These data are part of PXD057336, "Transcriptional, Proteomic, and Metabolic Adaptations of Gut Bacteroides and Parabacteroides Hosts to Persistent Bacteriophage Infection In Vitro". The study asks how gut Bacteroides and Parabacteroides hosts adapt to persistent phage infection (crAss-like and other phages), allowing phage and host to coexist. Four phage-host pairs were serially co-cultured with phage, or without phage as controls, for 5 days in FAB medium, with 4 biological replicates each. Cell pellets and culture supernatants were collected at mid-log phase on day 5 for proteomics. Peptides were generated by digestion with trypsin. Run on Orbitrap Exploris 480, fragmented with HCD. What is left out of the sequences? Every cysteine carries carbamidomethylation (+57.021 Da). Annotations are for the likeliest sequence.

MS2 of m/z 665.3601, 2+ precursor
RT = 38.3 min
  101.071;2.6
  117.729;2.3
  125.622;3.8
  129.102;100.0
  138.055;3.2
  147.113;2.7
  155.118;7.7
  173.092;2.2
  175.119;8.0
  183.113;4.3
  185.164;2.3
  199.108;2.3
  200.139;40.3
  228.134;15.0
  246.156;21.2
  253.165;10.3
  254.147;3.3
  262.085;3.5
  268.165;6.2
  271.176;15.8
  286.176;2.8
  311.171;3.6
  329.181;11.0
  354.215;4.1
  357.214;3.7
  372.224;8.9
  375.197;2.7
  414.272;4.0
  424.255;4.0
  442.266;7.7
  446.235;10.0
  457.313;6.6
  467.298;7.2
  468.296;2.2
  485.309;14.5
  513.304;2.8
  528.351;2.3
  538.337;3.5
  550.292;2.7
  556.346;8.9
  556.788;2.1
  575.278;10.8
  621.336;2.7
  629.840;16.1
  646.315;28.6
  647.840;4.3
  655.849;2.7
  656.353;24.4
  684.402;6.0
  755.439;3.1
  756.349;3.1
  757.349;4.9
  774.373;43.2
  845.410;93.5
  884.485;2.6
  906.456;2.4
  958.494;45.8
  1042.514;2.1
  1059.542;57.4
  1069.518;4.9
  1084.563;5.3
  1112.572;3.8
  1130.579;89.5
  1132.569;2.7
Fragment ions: 175.12 y1, 246.16 y2, 375.20 y3, 446.24 y4, 575.28 y5, 646.32 y6, 774.37 y7, 845.41 y8, 958.49 y9, 1059.54 y10, 1130.58 y11, 629.84 y12^2, 200.14 b2, 271.18 b3, 372.22 b4, 485.31 b5, 556.35 b6, 684.40 b7, 755.44 b8, 884.49 b9, 1084.56 b11, 757.35 y7-NH3, 1042.51 y10-NH3, 1112.57 y11-H2O, 556.79 y11-H2O^2, 183.11 b2-NH3, 253.17 b3-H2O, 254.15 b3-NH3, 354.22 b4-H2O, 467.30 b5-H2O, 538.34 b6-H2O, 457.31 a5, 528.35 a6, 656.35 precursor-H2O^2, 173.09 int AT, 268.17 int ATL-H2O, 286.18 int ATL, 357.21 int ATLA, 414.27 int KATL, 101.07 imm. Q
Matches:
#1 AKATLAQAEAEAR, 0.99
Modified residues: none
Chemical formula: C55H96N18O20
Calculated monoisotopic mass: 1328.7048 Da
Mass error: +0.6 ppm
Intensity explained: 76%
Cleavages seen: 12 of 12
Stretches of unproven order: none